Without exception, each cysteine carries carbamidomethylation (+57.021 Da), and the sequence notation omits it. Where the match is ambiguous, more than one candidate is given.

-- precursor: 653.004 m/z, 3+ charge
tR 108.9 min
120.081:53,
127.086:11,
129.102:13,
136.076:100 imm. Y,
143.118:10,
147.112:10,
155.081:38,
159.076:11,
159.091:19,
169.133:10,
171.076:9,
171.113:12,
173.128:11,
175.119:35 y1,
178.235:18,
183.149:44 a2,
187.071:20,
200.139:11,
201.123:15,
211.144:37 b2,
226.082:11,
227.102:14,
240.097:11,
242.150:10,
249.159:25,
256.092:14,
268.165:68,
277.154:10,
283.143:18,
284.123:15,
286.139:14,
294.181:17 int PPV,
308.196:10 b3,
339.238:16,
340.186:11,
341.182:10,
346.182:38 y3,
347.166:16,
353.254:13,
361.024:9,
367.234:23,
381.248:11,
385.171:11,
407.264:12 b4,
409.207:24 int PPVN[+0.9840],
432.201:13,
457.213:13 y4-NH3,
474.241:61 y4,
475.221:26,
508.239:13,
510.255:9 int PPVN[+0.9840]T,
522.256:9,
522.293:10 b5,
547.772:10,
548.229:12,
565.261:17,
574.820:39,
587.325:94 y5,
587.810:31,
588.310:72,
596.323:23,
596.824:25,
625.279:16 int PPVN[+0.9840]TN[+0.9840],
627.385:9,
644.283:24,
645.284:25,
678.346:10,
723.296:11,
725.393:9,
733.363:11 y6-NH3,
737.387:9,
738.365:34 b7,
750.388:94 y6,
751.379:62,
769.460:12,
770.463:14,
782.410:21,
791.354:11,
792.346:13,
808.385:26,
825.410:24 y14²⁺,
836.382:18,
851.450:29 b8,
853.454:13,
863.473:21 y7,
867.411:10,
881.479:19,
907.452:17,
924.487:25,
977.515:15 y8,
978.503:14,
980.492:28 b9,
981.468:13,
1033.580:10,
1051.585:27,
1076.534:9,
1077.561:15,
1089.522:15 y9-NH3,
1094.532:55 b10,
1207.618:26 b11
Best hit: IPPVN[+0.9840]TN[+0.9840]LENLYLQGNR (confidence 98%)
Modified residues: deamidation on N5 and deamidation on N7 | Elemental formula: C86H137N23O29 | Share of listed intensity explained: 39% | Cleavages seen: 13 of 16 | Source protein: Fibromodulin (FMOD, Q06828) | Observed mass: 1955.990 Da | Order taken from the database: I1-P2, T6-N7, G15-N16

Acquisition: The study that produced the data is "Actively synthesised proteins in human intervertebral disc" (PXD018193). Sample organism: Homo sapiens. Sample conditions: material: annulus fibrosus; treatment: ex vivo explant culture with heavy arginine and lysine in hypoxia (1% oxygen); time: 7 days; medium: arginine- and lysine-free alpha-MEM with 10% dialysed FBS, Arg6 and Lys4. Protein digestion was performed with trypsin. Instrument: Orbitrap Fusion Lumos, HCD.